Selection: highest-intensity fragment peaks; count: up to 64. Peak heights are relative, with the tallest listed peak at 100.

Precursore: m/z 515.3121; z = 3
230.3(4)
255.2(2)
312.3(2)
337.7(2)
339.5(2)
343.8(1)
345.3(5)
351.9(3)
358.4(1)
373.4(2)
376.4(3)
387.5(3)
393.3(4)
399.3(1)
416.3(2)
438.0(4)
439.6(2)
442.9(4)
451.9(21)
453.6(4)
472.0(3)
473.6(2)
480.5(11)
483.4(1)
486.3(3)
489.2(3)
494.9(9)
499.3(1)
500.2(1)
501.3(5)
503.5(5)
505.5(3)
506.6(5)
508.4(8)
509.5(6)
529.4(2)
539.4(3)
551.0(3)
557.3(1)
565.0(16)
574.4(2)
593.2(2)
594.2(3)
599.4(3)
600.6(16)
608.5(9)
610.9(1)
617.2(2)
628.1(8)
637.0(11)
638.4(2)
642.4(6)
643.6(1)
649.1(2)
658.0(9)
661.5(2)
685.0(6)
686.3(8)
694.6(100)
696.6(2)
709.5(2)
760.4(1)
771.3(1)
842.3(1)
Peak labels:
| m/z | ion |
|---|---|
| 416.3 | y4 |
| 529.4 | y5 +I |
| 642.4 | y6 +L |
| 600.6 | y9 2+ +K(+229.16)AE |
| 345.3 | b1 +(+229.16)-D |
| 451.9 | b4 2+ +K(+229.16)AE |
| 508.4 | b5 2+ +L |
| 565.0 | b6 2+ +I |
| 608.5 | b7 2+ +S |
| 637.0 | b8 2+ +G |
| 643.6 | y6 M+1 |
Peptide call: (+229.16)-DK(+229.16)AELISGPR - 0.99
Elemental formula: C62[13C]8H120N16[15N]2O20; Calculated monoisotopic mass: 1542.9135 Da; Matched intensity: 27%; Protein: Vitamin K-dependent gamma-carboxylase (GGCX, P38435); Precursor neutral mass: 1542.914 Da

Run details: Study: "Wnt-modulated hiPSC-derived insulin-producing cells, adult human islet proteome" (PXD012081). Origin (species): Homo sapiens. Sample details: run type: fraction series; material: hiPSC-derived pancreatic endocrine cells and adult pancreatic islets (mixed in TMT pool); extract: basic pH reversed-phase peptide fraction. The peptides result from digestion with trypsin. Instrument used: Orbitrap Fusion. Fragmentation used: CID. Fragment m/z values are accurate only to about 0.5.